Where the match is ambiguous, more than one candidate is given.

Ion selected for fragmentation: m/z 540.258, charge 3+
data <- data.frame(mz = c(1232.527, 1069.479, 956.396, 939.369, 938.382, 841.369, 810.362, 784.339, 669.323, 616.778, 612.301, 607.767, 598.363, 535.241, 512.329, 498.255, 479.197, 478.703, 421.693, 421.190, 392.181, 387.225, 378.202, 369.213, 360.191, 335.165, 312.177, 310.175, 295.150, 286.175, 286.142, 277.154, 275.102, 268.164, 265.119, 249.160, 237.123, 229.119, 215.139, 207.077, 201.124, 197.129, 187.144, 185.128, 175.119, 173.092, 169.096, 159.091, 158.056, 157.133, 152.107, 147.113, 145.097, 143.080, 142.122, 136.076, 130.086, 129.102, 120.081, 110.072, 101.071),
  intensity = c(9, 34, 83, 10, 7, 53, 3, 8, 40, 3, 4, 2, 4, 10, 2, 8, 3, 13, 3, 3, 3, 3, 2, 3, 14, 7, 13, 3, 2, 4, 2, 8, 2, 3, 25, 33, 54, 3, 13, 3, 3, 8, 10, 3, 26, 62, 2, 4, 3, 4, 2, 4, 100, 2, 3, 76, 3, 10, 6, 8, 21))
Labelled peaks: 175.119 = y1 +R, 312.177 = y2 +H, 498.255 = y3 +W, 784.339 = y6 +NGD, 841.369 = y7 +G, 421.190 = y7^2, 956.396 = y8 +D, 478.703 = y8^2, 1069.479 = y9 +I, 535.241 = y9^2, 1232.527 = y10 +Y, 616.778 = y10^2, 173.092 = b2 +TA, 286.175 = b3 +I, 387.225 = b4 +T, 295.150 = y2-NH3, 938.382 = y8-H2O, 939.369 = y8-NH3, 607.767 = y10-H2O^2, 268.164 = b3-H2O, 369.213 = b4-H2O, 145.097 = a2, 157.133 = internal-AI-CO, 185.128 = internal-AI, 187.144 = internal-IT-CO, 197.129 = internal-IT-H2O, 201.124 = internal-ID-CO, 215.139 = internal-IT, 229.119 = internal-ID, 237.123 = internal-TY-CO, 249.160 = internal-YI-CO, 265.119 = internal-TY, 277.154 = internal-YI, 360.191 = internal-ITY-H2O, 378.202 = internal-ITY, 392.181 = internal-YID, 110.072 = immonium H, 136.076 = immonium Y, 159.091 = immonium W, 421.693 = y7^2 isotope
Ranking:
* TAITYIDGNGDWHR [probable]
Cleavages seen: 10 of 13
Observed mass: 1617.752 Da
Order not fixed by the main ion series: T1-A2, N9-D11

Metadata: The sample was digested using trypsin. MS used: Q Exactive.